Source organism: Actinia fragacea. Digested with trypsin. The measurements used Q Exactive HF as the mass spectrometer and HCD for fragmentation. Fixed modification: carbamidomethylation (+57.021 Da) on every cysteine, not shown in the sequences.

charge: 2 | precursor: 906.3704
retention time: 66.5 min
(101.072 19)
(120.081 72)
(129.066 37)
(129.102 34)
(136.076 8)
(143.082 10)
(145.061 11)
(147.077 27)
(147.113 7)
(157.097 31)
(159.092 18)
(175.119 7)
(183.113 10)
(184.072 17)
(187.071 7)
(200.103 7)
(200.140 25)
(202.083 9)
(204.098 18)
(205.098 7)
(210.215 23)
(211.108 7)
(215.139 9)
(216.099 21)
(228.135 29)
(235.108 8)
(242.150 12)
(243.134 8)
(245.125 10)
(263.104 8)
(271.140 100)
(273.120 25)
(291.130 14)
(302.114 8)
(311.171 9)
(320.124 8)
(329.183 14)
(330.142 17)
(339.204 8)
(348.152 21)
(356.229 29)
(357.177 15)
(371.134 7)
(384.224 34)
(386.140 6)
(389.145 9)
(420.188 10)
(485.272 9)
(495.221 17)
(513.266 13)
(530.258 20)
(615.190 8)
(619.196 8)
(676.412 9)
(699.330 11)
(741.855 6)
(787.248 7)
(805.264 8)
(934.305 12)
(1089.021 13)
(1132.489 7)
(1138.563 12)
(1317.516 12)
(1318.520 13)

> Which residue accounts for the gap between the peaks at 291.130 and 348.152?
Measured gap 57.022 versus residue mass 57.021: a match to glycine (G).

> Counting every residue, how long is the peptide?
It has 18 residues.

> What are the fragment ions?
147.077 (y2+ +AG), 204.098 (y3+ +G), 291.130 (y4+ +S), 348.152 (y5+ +G), 495.221 (y6+ +F), 157.097 (b2+ +GV), 271.140 (b3+ +N), 384.224 (b4+ +I), 513.266 (b5+ +E), 699.330 (b7+ +GE), 1317.516 (b12+), 129.066 (y2-H2O+), 273.120 (y4-H2O+), 330.142 (y5-H2O+), 129.102 (a2+), 356.229 (a4+), 485.272 (a5+), 145.061 (internal GS), 184.072 (internal GSG-H2O), 187.071 (internal EG), 200.140 (internal NI-CO), 202.083 (internal GSG), 205.098 (internal FG), 215.139 (internal IE-CO), 216.099 (internal SGA), 228.135 (internal NI), 235.108 (internal DF-CO), 243.134 (internal IE), 263.104 (internal DF), 302.114 (internal WD), 320.124 (internal DFG), 357.177 (internal NIE), 371.134 (internal DSW-H2O), 389.145 (internal DSW), 120.081 (F immonium), 159.092 (W immonium), 1318.520 (b12+ iso1)

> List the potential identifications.
- GVNIEGEDDSWDFGSGAG (high)